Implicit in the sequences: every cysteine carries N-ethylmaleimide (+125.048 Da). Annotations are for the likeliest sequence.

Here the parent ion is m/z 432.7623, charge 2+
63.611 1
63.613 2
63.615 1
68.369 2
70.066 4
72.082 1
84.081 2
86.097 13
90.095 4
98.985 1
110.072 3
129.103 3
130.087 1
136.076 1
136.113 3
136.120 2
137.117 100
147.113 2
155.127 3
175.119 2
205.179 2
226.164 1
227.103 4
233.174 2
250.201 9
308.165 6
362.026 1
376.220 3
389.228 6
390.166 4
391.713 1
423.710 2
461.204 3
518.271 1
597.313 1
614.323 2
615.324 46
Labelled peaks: 155.127 [y1], 226.164 [y2], 389.228 [y3], 518.271 [y4], 615.324 [y5], 308.165 [y5^2], 376.220 [y6^2], 250.201 [b2], 137.117 [y1-H2O], 597.313 [y5-H2O], 233.174 [b2-NH3], 390.166 [internal PEY], 461.204 [internal PEYA], 70.066 [imm P], 86.097 [imm L/I], 136.076 [imm Y]
Leading candidate: LK(+8.01)PEYAK(+8.01), almost certain
Mods: a heavy SILAC label on K2 and a heavy SILAC label on K7 | Error: +1.5 ppm | Intensity explained: 83% | Backbone bonds with an ion: 6 of 6 | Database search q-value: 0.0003 | Observed mass: 863.510 Da | Order taken from the database: none

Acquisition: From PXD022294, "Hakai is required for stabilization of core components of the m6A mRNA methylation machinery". In terms of species, the sample is from Drosophila melanogaster. Recorded for this sample: strain: S2R+; material: cells; silac mix: Hakai knockdown (heavy) vs lacZ control knockdown (light), forward. Cleaved with trypsin. Instrument and fragmentation method: Q Exactive Plus, HCD.